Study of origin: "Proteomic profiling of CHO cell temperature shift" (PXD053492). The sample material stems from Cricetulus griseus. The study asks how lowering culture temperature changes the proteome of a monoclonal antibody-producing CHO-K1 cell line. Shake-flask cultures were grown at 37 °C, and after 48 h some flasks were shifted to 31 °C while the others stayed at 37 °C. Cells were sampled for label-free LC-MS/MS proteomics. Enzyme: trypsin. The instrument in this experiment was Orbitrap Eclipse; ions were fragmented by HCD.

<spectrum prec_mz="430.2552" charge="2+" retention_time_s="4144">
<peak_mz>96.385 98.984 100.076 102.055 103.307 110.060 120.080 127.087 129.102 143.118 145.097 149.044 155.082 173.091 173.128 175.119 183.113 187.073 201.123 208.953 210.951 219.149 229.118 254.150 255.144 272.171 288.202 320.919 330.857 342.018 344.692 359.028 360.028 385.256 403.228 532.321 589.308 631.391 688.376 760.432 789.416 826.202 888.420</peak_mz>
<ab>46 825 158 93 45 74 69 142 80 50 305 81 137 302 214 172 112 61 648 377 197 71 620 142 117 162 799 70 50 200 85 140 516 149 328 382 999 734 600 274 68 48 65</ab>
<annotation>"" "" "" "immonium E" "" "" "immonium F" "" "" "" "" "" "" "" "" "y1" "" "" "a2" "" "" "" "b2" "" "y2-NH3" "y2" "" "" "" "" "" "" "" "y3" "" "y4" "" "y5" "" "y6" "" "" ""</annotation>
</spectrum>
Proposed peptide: VEVFLPR, 0.99
Modified residues: none
Elemental formula: C41H66N10O10
Calculated mass: 858.4963 Da
Share of listed intensity explained: 32%
Cleavages seen: 6 of 6
Observed mass: 858.496 Da